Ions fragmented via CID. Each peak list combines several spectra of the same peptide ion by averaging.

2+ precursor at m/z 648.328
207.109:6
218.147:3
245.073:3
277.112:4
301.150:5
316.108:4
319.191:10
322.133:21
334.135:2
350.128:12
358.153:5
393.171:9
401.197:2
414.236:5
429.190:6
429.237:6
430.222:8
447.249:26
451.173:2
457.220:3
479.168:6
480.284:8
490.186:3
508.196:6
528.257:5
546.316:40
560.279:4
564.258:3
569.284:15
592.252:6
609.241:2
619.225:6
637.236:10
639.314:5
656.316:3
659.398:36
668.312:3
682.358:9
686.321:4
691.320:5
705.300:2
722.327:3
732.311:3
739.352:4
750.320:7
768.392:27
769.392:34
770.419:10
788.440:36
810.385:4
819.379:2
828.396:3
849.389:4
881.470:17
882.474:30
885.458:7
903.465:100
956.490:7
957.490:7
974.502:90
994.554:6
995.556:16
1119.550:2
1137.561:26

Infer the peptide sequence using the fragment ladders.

The precursor m/z of 648.328 at charge 2+ translates to a neutral mass of 1294.641 Da.

Here is the y series, read from the C-terminus and starting from water plus a proton (19.018):
y2 218.147: +199.129 = a gap that could be A + K
y3 319.191: +101.044 = T
y4 447.249: +128.058 = Q
y5 546.316: +99.067 = V
y6 659.398: +113.082 = L/I
y7 788.440: +129.042 = E
y8 903.465: +115.025 = D
y9 974.502: +71.037 = A
y10 1137.561: +163.059 = Y
From the final y ion to the full peptide (MH+): 158.09 = a gap that could be A + S, or G + T

b ladder, starting at 1.007 for a proton, read from the N-terminus:
b ion 322.133: +321.126 = an unresolved gap
b ion 393.171: +71.038 = A
b ion 508.196: +115.025 = D
b ion 637.236: +129.040 = E
b ion 750.320: +113.084 = L/I
b ion 849.389: +99.069 = V

Reading, N- to C-terminus: [gap 158.09]YADELVQT[gap 199.129] (unresolved stretches are given as masses). L = Leu or Ile.

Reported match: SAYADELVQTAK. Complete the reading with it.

SA accounts for the 158.09 gap (calc. 158.069).
AK accounts for the 199.129 gap (calc. 199.132).
Total: 1294.640 Da calculated, 1294.641 Da from the precursor.

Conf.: 99%
Fragment annotation: y2 = 218.147, internal-DE = 245.073, internal-QTA = 301.150, internal-ADE = 316.108, y3 = 319.191, b3 = 322.133, internal-YAD = 350.128, internal-DEL = 358.153, b4 = 393.171, internal-ADEL = 429.190, y4-H2O = 429.237, y4-NH3 = 430.222, y4 = 447.249, internal-DELV = 457.220, internal-YADE = 479.168, b5-H2O = 490.186, b5 = 508.196, y5 = 546.316, y10-H2O²⁺ = 560.279, y10²⁺ = 569.284, a6 = 609.241, b6-H2O = 619.225, b6 = 637.236, parent-H2O²⁺ = 639.314, y6 = 659.398, a7 = 722.327, b7-H2O = 732.311, b7 = 750.320, y7 = 788.440, b8 = 849.389, y8-H2O = 885.458, y8 = 903.465, y9-H2O = 956.490, y9-H2O iso1 = 957.490, y9 = 974.502, y10-H2O = 1119.550, y10 = 1137.561